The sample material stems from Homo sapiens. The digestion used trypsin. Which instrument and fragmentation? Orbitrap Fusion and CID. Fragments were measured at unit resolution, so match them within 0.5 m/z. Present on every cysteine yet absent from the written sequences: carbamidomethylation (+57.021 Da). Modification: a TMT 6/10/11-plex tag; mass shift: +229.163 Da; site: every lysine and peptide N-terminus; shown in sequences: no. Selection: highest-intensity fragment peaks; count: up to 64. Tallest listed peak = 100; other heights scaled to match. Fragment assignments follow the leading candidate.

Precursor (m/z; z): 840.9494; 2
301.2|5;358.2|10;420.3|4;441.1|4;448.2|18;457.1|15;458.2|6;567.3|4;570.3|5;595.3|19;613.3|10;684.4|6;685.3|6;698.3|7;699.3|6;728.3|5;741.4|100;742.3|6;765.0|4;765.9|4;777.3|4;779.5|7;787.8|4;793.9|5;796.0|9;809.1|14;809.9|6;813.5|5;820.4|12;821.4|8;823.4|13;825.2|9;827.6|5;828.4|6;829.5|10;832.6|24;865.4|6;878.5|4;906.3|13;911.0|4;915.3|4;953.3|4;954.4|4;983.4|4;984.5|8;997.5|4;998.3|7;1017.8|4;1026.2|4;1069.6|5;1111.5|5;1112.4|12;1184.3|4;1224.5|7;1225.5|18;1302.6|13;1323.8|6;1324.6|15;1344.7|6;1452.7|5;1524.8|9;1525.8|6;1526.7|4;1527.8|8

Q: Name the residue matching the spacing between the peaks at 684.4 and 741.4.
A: For a gap of 57.0, the match is glycine (G), with residue mass 57.0.

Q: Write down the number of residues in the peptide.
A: Number of residues: 12.

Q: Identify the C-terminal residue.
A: Arginine (R)

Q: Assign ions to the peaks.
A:
* 698.3 = y5
* 997.5 = y8
* 1111.5 = y9
* 1224.5 = y10
* 613.3 = y10^2+
* 1323.8 = y11
* 358.2 = b1
* 457.1 = b2
* 570.3 = b3
* 684.4 = b4
* 741.4 = b5
* 983.4 = b7
* 458.2 = b2 13C
* 742.3 = b5 13C

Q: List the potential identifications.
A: QVINGIESCLYR (99%)

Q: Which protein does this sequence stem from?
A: Endonuclease domain-containing 1 protein (ENDOD1, O94919), residues 367 to 378.

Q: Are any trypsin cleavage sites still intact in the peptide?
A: Zero.